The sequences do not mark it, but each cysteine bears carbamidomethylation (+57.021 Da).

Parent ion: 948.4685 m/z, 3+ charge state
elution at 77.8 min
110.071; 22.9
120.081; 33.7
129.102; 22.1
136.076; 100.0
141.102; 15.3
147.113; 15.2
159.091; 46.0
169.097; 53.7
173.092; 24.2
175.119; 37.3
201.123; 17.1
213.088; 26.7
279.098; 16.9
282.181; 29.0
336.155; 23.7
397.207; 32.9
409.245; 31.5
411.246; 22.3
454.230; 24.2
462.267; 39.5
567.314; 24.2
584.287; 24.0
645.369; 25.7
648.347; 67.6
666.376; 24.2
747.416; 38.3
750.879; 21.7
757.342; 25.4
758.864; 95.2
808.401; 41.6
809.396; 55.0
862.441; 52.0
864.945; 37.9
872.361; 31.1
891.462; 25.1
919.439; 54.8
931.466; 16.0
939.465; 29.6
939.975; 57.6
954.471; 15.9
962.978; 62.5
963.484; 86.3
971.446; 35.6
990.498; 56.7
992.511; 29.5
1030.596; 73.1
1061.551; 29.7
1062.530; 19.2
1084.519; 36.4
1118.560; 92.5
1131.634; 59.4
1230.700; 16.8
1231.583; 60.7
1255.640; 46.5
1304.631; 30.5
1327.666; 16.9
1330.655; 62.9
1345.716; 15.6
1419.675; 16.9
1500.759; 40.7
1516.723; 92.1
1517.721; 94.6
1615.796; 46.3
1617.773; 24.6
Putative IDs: {"TAYPVINCPPITPDWGAQDVWSSLR": 0.99}
Monoisotopic mass: 2842.3749 Da; Mass error: +3.1 ppm; Matched intensity: 54%; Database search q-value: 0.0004; Observed mass: 2842.384 Da; Cleavage: one end was not made by the enzyme
Ion assignments: 175.12 = y1+, 462.27 = y4+, 648.35 = y5+, 747.42 = y6+, 862.44 = y7+, 990.50 = y8+, 1061.55 = y9+, 1118.56 = y10+, 1304.63 = y11+, 1419.68 = y12+, 1516.72 = y13+, 758.86 = y13++, 1617.77 = y14+, 809.40 = y14++, 962.98 = y17++, 173.09 = b2+, 336.16 = b3+, 645.37 = b6+, 919.44 = b8+, 1327.67 = b12+, 954.47 = y17-NH3++, 201.12 = internal SL, 213.09 = internal PD, 409.25 = internal PPIT, 584.29 = internal PVINC, 136.08 = Y immonium, 159.09 = W immonium, 963.48 = y17++ isotope, 1517.72 = y13+ isotope

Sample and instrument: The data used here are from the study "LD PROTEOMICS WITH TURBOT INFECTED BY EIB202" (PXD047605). Biological source: Scophthalmus maximus. Experimental condition: material: liver lipid droplets; time: 48 hours post-injection; treatment: PBS injection (control). Proteolytic enzyme: trypsin. The spectra come from Q Exactive HF, and fragmentation was by HCD.